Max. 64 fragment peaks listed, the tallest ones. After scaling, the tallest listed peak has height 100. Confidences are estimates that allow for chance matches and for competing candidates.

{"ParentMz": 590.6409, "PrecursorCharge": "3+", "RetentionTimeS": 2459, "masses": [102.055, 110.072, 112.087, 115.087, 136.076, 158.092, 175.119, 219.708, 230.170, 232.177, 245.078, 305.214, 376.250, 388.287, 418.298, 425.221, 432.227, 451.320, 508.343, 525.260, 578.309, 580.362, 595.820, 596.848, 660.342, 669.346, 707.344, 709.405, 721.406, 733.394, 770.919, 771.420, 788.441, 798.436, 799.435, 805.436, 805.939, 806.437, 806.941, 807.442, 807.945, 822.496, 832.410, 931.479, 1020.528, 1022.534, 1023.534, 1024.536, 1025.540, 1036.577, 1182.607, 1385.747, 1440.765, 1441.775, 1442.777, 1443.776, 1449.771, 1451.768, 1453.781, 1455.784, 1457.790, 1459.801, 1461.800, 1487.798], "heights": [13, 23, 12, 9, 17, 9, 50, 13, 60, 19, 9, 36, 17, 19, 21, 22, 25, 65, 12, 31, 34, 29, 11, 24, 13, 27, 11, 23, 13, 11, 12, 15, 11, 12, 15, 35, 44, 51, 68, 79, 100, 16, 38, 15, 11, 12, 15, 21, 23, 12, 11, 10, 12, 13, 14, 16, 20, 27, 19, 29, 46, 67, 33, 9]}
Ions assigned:
ion	m/z
y1 +R	175.119
y4 +FQQ	578.309
y5 +E	707.344
y6 2+ +R	432.227
y8 2+ +AD	525.260
b1 +[+304.2071]-I	418.298
b4 +TSD	721.406
y1-NH3	158.092
Imm-E	102.055
Imm-R-NH3	112.087
whole tag	305.214
Top hit: [+304.2071]-ITSDADREFQQR
Probability correct: 0.90
Close rivals: none found
PTMs: a TMTpro tag on the N-terminus | Elemental formula: C68[13C]7H121N21[15N]2O26 | Calculated mass: 1768.9029 Da | Error: -1.1 ppm | Share of listed intensity explained: 16% | Backbone bonds with an ion: 6 of 11 | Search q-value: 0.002

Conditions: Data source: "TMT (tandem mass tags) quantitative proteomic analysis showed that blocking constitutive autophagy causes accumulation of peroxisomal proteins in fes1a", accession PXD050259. Species: Arabidopsis thaliana. The study asks how autophagy contributes to acquired thermotolerance in Arabidopsis lacking the HSP70 co-chaperone FES1a. atg7 and atg7 fes1a seedlings were heat-acclimated, exposed to lethal heat stress and allowed to recover for 24 h, with unstressed seedlings as controls, in three biological replicates. Proteomes were compared by TMT quantitative proteomics. Conditions of this sample: material: seedlings; medium: MS solid medium. The proteins underwent trypsin digestion. Mass spectrometer: Q Exactive HF. Fragmentation method: HCD.